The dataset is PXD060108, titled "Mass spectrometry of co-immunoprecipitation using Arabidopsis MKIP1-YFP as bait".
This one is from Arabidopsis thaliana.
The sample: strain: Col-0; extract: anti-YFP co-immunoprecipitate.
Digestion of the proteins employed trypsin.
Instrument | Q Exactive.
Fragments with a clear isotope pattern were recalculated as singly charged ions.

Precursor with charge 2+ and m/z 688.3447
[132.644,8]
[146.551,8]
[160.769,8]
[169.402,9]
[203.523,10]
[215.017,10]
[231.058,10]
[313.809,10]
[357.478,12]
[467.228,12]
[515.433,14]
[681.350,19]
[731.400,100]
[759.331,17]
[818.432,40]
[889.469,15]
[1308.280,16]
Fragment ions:
* 731.400 = y7+
* 818.432 = y8+
* 889.469 = y9+
Suggested sequence: LGGDGSASPTASTVR
Probability: 60%
Precursor neutral mass: 1374.675 Da